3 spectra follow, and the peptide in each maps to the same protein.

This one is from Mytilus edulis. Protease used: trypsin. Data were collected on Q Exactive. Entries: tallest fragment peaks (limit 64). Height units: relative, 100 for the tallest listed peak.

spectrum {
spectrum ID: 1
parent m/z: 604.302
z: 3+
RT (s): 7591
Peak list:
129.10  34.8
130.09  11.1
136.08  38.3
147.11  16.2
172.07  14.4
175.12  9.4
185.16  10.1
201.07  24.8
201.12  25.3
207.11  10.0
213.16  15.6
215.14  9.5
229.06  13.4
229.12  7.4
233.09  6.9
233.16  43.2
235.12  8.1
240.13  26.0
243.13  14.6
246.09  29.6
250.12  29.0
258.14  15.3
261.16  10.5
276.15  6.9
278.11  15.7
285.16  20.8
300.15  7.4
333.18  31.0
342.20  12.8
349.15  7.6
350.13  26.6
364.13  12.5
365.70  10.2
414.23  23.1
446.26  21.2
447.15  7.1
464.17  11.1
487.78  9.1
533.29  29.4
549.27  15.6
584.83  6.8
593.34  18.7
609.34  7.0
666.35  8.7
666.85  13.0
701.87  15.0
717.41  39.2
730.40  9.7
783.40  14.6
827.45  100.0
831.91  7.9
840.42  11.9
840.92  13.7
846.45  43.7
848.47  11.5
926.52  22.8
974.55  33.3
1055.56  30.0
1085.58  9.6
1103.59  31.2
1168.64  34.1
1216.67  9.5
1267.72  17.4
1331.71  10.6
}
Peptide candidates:
#1 MNYADIEKEIASLGEK | 99%
What each peak is: y8 846.45; y7 717.41; Imm-Y 136.08; y1-H2O 129.10; y9 974.55; y10 1103.59; y3 333.18; b2 246.09; y5 533.29; int(YAD) 350.13; y4 446.26; y1 147.11; y2-H2O 258.14; y13++ 701.87; y14++ 783.40; y15++ 13C 840.92; b2-NH3 229.06; y12++ 13C 666.85; y15++ 840.42; y1-NH3 130.09; int(NYAD) 464.17; y12 1331.71; y10-H2O 1085.58; y11 1216.67; y9++ 487.78; y12++ 666.35; y15-NH3++ 831.91; int(NYA) 349.15; int(ADI) 300.15; y2 276.15

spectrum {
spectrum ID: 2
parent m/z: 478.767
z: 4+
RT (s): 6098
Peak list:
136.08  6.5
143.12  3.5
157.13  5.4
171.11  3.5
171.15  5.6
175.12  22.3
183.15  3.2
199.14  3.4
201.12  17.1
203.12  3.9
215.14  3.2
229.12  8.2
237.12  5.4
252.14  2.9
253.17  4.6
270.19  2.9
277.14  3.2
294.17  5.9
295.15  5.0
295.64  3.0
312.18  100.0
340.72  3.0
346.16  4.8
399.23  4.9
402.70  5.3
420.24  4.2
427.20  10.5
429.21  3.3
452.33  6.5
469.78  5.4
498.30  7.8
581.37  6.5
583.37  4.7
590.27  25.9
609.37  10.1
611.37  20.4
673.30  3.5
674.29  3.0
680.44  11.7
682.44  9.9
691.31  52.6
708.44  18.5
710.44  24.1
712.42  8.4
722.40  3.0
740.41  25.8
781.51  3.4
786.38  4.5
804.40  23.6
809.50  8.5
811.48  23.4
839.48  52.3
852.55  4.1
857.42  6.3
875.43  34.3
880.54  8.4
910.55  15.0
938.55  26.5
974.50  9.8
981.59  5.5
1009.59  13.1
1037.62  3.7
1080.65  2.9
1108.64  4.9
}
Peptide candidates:
#1 VEIRPIMVVALTYDHR | 99%
What each peak is: y2 312.18; y5 691.31; b7 839.48; y7 875.43; b8 938.55; y4 590.27; y6 804.40; a7 811.48; y1 175.12; b11++ 611.37; b6 708.44; a2 201.12; a8 910.55; a6 680.44; y3 427.20; y8 974.50; b2 229.12; b4 498.30; Imm-Y 136.08; y7-H2O 857.42; y2-H2O 294.17; int(VV-CO) 171.15; b8++ 469.78; y6++ 402.70; y2-NH3 295.15; int(EIR) 399.23; b10 1108.64; y5++ 346.16; y6-H2O 786.38; b7++ 420.24; b9 1037.62; int(VA-CO) 143.12; int(VA) 171.11; y5-H2O 673.30; int(VV) 199.14; y7-H2O++ 429.21; int(LT) 215.14; y5-NH3 674.29; y4++ 295.64; a10 1080.65

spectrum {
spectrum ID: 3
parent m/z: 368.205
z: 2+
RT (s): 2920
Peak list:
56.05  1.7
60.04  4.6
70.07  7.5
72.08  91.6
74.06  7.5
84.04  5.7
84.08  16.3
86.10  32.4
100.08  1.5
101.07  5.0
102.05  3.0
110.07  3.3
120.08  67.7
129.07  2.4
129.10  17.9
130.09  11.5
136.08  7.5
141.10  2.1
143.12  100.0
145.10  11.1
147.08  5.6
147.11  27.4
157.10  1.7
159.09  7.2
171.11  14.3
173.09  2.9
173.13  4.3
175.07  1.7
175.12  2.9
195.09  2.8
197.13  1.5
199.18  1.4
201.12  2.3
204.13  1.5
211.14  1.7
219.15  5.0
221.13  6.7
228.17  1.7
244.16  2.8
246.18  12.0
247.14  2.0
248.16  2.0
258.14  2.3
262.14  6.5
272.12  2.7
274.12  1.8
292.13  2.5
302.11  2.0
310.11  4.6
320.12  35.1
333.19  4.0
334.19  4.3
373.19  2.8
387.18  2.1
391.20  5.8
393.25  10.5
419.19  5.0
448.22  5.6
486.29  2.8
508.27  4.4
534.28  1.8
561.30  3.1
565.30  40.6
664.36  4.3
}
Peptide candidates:
#1 AVGDFVK | 99%
What each peak is: a2 143.12; Imm-V 72.08; Imm-F 120.08; y5 565.30; int(GDF) 320.12; y1 147.11; y1-H2O 129.10; Imm-K-NH3 84.08; b2 171.11; y2 246.18; y1-NH3 130.09; y3 393.25; int(VGDF) 419.19; int(FV-CO) 219.15; y4 508.27; y6 664.36; int(VGD) 272.12; int(FV) 247.14; y2-H2O 228.17; int(VG) 157.10

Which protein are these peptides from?
Dihydrolipoyllysine-residue succinyltransferase component of 2-oxoglutarate dehydrogenase complex, mitochondrial (MEDL_41700, A0A8S3TBG8).

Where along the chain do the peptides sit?
AVGDFVK (105-111), MNYADIEKEIASLGEK (353-368), VEIRPIMVVALTYDHR (425-440).

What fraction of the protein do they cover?
Coverage: 39 of 468 residues, 8%.